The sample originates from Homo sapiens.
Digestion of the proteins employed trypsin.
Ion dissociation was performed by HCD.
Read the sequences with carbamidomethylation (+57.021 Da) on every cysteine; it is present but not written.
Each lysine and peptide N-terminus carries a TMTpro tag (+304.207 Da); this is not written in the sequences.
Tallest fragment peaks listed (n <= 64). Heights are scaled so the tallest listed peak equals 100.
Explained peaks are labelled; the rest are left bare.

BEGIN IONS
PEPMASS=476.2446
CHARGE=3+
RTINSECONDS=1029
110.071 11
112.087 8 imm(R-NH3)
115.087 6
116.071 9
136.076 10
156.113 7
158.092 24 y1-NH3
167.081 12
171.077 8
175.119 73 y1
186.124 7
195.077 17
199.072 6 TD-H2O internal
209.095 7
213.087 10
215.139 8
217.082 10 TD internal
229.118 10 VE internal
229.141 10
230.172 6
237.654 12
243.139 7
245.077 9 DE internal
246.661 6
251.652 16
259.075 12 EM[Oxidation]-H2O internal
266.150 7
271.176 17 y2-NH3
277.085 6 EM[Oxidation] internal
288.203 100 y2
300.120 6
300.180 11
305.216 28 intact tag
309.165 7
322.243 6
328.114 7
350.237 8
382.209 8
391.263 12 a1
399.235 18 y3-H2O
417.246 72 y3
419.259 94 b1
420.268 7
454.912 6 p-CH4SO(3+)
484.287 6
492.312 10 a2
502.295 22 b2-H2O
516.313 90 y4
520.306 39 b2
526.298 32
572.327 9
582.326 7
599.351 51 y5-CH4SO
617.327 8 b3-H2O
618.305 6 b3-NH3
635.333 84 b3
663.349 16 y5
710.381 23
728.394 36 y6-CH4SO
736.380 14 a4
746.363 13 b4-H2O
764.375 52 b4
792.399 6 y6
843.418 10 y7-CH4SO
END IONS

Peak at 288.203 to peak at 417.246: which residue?
The gap is 129.043, which matches glutamate (E), residue mass 129.043.

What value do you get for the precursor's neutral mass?
First m/z − 1.00728, then × 3: 1425.712 Da.

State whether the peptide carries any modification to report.
Yes, it is modified: oxidation on M5.

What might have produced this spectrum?
1) NTDEM[Oxidation]VELR (prob. 99%)

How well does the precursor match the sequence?
Using the theoretical m/z of 476.2438, one obtains an error of +1.8 ppm.

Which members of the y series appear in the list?
y1, y2, y3, y4, y5 and y6.

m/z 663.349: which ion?
The peak at m/z 663.349 belongs to y5, i.e. the last 5 residues (MVELR), charge 1+.

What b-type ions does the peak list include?
b1, b2, b3 and b4.